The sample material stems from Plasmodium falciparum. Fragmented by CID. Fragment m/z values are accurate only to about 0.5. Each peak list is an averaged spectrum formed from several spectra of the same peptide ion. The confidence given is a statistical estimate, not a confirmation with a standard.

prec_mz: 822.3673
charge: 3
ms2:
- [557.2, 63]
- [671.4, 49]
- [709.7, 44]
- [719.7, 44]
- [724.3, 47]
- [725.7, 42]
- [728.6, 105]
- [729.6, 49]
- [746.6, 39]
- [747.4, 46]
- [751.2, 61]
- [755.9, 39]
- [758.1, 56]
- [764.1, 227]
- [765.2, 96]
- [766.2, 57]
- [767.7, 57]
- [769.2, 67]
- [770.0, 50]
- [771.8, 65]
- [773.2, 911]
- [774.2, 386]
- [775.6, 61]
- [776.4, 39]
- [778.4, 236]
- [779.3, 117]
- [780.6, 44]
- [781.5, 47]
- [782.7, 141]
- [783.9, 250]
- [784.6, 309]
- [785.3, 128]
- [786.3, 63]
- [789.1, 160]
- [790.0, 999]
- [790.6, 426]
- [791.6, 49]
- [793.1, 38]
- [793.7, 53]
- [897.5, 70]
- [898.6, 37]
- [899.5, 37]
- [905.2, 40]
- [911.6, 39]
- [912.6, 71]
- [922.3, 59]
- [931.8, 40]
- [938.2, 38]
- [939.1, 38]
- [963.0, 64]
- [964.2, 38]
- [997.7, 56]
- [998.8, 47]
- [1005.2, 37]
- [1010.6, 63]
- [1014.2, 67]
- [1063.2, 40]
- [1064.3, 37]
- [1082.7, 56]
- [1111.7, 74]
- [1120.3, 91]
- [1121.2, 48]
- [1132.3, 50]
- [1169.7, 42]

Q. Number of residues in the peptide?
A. 21 residues.

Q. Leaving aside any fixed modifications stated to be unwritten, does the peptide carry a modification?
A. Yes, it carries phosphorylation on S4.

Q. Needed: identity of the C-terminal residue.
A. Residue: lysine (K).

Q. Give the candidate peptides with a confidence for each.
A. KNMS[Phospho]NEIINNDNSTNQQVHGK (99%)

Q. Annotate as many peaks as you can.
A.
mz,ion
790.0,precursor-H3PO4³⁺
785.3,y14²⁺
728.6,y13²⁺
1120.3,y20-H3PO4²⁺
912.6,b8-H3PO4
1010.6,b8
1082.7,b19-H3PO4²⁺
911.6,y8